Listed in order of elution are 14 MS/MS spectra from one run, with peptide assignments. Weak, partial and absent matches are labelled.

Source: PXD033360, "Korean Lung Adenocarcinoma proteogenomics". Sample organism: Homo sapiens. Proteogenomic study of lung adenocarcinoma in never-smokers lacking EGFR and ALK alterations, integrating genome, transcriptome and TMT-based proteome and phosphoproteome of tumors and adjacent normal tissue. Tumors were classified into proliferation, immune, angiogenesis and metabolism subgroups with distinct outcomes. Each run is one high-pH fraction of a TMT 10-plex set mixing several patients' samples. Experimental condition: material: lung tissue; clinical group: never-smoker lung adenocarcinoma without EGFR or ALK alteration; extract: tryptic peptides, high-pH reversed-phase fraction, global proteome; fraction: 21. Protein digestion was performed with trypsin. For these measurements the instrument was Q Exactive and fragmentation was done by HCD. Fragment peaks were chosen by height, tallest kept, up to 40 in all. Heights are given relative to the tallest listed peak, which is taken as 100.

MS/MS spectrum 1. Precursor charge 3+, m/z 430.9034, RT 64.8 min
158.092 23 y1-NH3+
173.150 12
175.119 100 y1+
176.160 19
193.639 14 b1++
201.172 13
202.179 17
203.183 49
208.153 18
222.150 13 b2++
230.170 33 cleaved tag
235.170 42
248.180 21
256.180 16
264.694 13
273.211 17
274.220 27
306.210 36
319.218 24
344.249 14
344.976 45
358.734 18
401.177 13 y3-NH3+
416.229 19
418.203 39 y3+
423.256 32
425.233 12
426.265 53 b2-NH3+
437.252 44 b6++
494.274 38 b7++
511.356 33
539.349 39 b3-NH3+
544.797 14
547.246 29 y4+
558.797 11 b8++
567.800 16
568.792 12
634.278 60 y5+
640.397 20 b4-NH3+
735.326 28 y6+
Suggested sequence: (tmt)-RGITSENER (99%)
Molecular formula: C49[13C]4H92N17[15N]O19; Calculated monoisotopic mass: 1289.6891 Da; Mass error: -0.5 ppm; Protein's organism: Homo sapiens

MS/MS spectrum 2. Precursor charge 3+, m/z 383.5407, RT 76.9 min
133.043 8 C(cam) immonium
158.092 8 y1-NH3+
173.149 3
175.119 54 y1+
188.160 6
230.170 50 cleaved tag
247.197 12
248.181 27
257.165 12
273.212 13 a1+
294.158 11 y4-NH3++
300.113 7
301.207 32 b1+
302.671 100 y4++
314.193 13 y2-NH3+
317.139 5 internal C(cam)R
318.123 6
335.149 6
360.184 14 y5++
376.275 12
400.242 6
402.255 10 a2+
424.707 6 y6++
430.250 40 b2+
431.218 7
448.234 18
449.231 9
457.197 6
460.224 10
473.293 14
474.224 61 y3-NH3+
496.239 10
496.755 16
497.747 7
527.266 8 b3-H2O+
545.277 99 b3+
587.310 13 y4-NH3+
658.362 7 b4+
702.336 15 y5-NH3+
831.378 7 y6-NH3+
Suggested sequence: (tmt)-AEDLC(cam)RR (99%)
Molecular formula: C43[13C]4H82N15[15N]O15S; Calculated monoisotopic mass: 1147.5971 Da; Mass error: +2.8 ppm; Protein's organism: Homo sapiens

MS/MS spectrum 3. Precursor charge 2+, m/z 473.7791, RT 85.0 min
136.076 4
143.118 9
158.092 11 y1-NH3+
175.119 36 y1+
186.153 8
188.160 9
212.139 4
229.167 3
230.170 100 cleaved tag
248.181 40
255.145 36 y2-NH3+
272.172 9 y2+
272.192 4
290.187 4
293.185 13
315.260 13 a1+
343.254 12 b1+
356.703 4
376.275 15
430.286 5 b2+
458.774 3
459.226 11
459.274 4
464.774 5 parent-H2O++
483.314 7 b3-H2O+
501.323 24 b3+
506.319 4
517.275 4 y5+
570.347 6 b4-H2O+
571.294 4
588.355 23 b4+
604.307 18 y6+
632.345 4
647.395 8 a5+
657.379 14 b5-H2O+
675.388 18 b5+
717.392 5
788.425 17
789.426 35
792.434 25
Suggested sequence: (tmt)-LSASSPR (80%); (tmt)-ISASSPR (15%)
Mass alone cannot separate the I and L versions.

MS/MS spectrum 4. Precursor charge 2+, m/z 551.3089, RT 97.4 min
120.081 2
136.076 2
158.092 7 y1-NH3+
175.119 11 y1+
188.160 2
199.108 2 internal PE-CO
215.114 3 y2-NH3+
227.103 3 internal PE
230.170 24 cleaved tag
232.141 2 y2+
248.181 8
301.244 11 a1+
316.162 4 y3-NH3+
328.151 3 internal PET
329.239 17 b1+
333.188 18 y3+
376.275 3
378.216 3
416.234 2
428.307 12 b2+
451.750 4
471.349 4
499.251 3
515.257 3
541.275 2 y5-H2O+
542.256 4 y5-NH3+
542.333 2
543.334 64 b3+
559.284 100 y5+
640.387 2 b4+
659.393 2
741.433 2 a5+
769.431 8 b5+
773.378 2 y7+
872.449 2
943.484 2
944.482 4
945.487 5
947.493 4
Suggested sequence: (tmt)-VVDPETGR (99%)
Molecular formula: C44[13C]4H81N12[15N]O16; Calculated monoisotopic mass: 1100.6029 Da; Mass error: +0.3 ppm; Protein's organism: Homo sapiens

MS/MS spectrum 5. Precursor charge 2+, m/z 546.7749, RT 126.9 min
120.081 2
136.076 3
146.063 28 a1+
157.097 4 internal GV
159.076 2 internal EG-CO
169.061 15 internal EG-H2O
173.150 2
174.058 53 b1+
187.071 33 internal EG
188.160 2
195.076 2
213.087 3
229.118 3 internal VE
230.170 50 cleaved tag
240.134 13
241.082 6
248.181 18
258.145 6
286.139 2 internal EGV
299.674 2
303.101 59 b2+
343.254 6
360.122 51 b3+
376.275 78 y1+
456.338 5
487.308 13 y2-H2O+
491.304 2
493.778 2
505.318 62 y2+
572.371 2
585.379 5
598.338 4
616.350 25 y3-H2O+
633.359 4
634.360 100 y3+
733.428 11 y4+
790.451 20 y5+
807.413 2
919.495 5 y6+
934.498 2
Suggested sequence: (ac)-MEGVEEK(tmt) (99%)
Molecular formula: C43[13C]4H78N9[15N]O17S; Calculated monoisotopic mass: 1091.5372 Da; Mass error: -1.8 ppm; Protein's organism: Homo sapiens

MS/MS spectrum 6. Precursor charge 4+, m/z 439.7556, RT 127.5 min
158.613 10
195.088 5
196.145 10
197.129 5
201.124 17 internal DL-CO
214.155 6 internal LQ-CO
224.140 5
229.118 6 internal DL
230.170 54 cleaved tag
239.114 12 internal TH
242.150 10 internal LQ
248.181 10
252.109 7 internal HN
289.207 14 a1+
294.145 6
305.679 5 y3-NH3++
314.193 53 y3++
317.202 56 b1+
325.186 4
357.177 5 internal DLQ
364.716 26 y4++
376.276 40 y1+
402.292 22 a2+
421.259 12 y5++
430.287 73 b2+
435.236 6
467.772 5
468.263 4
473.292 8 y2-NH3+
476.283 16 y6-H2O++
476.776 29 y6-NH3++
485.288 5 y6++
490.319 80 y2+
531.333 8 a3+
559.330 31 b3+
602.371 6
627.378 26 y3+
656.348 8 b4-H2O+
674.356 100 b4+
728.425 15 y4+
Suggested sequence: (tmt)-SLEDLQLTHNK(tmt) (99%)
Molecular formula: C71[13C]8H132N18[15N]2O24; Calculated monoisotopic mass: 1754.9932 Da; Mass error: +0.0 ppm; Protein's organism: Homo sapiens

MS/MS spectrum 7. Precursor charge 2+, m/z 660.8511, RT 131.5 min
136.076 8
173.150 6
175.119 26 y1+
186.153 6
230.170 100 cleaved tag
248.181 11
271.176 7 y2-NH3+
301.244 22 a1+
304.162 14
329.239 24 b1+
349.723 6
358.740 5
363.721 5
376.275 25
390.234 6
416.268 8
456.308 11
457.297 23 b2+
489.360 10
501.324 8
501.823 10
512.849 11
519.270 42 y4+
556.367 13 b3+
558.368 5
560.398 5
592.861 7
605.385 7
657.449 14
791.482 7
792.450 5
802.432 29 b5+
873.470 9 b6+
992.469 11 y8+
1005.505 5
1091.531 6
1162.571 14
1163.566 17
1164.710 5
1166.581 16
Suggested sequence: (tmt)-VQVMDAC(cam)LR (99%)
Molecular formula: C52[13C]4H98N15[15N]O16S2; Calculated monoisotopic mass: 1319.6893 Da; Mass error: -1.2 ppm; Protein's organism: Homo sapiens

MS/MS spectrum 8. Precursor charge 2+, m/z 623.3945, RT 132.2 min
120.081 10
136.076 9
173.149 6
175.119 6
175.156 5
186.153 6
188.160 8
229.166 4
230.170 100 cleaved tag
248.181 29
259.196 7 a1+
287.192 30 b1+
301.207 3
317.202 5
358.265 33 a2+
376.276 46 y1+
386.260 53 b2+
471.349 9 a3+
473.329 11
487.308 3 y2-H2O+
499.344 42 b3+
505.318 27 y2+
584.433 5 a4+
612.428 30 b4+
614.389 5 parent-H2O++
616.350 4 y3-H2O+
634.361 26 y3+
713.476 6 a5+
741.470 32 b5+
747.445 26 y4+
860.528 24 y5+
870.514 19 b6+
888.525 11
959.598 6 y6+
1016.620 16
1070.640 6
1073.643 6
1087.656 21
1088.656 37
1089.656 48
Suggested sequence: (tmt)-GVLLEEK(tmt) (99%)
Molecular formula: C51[13C]8H102N10[15N]2O16; Calculated monoisotopic mass: 1244.7746 Da; Mass error: -0.1 ppm; Protein's organism: Homo sapiens

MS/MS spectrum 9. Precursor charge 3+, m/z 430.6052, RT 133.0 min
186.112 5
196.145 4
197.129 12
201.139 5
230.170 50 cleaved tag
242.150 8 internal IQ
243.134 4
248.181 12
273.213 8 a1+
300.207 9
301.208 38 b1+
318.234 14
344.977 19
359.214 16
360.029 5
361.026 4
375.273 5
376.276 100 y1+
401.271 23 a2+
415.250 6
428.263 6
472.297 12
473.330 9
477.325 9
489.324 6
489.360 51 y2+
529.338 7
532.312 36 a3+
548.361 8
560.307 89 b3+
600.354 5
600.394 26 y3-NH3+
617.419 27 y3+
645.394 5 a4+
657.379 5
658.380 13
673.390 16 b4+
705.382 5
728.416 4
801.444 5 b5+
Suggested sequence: (tmt)-AQMIQIK(tmt) (95%)
Molecular formula: C52[13C]8H106N12[15N]2O14S; Calculated monoisotopic mass: 1288.7943 Da; Mass error: -0.4 ppm

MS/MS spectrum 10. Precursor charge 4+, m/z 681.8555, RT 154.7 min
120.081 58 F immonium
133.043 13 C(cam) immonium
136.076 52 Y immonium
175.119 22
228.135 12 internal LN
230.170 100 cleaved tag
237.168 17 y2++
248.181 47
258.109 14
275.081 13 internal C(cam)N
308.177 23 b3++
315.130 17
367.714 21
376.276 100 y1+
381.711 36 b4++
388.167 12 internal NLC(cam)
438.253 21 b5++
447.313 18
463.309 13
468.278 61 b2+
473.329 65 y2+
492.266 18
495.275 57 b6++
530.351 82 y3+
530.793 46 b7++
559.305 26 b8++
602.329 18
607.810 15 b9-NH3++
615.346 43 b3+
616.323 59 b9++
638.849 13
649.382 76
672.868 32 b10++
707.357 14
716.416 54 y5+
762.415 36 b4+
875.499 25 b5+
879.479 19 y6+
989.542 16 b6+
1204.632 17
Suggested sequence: (tmt)-THFFLNAGNLC(cam)NLNYGEGPK(tmt) (99%)
Molecular formula: C117[13C]8H188N30[15N]2O34S; Calculated monoisotopic mass: 2723.3896 Da; Mass error: +1.2 ppm; Protein's organism: Homo sapiens

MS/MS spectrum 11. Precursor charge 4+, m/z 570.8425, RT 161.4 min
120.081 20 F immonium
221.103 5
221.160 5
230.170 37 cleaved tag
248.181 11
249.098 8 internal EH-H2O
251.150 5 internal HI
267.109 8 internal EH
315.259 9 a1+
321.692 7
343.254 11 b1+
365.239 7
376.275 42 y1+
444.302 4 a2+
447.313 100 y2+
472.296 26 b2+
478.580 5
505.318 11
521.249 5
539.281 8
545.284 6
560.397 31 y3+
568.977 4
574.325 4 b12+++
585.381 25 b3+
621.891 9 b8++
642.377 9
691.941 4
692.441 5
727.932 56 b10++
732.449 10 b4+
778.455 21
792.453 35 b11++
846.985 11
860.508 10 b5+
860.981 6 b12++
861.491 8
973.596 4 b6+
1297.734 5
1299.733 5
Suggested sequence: (tmt)-IELFQILRPDEHIAK(tmt) (99%)
Molecular formula: C100[13C]8H176N24[15N]2O27; Calculated monoisotopic mass: 2279.3407 Da; Mass error: +0.1 ppm; Protein's organism: Homo sapiens

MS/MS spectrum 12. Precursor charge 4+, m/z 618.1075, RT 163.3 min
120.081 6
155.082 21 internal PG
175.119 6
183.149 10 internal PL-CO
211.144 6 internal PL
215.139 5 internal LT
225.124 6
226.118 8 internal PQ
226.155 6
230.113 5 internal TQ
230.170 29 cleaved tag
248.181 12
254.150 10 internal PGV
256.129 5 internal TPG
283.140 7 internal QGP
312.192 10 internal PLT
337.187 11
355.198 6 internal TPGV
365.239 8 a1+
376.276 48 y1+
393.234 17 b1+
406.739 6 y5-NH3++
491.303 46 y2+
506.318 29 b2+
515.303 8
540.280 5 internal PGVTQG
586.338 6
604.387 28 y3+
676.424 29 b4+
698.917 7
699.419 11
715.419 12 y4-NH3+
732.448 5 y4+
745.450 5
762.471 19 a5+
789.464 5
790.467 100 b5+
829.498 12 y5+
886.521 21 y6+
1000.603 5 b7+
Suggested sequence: (tmt)-YILGNPLTPGVTQGPQIDK(tmt) (99%)
Molecular formula: C107[13C]8H187N25[15N]2O32; Calculated monoisotopic mass: 2468.4045 Da; Mass error: -1.4 ppm; Protein's organism: Homo sapiens

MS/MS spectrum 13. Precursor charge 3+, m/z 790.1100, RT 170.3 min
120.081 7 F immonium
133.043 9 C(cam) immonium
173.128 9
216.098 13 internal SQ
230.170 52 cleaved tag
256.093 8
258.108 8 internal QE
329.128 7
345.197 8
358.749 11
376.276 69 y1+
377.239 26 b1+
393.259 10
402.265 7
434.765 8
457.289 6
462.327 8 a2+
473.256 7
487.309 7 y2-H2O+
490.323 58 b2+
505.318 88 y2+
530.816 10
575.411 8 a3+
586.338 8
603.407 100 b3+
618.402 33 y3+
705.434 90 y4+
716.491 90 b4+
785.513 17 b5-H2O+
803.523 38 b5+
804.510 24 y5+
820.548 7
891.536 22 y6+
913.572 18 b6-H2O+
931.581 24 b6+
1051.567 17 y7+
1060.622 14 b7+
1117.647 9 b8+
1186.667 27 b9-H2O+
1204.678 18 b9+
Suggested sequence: (tmt)-FIILSQEGSLC(cam)SVSIEK(tmt) (99%)
Molecular formula: C100[13C]8H180N22[15N]2O32S; Calculated monoisotopic mass: 2367.3125 Da; Mass error: -1.8 ppm; Protein's organism: Homo sapiens

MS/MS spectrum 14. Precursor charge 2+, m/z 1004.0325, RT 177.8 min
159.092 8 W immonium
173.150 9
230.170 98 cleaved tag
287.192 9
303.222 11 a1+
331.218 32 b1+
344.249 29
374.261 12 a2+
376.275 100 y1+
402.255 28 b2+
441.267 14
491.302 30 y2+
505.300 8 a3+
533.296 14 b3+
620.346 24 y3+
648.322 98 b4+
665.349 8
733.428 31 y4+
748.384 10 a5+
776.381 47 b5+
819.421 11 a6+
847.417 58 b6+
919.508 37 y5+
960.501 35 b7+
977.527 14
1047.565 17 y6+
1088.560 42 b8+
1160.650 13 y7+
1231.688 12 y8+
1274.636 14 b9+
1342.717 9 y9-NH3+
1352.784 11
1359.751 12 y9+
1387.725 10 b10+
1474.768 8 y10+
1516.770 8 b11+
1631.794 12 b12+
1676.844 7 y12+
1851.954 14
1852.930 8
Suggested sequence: (tmt)-TAMDQALQWLEDK(tmt) (99%)
Molecular formula: C83[13C]8H145N19[15N]2O27S; Calculated monoisotopic mass: 2006.0549 Da; Mass error: -2.2 ppm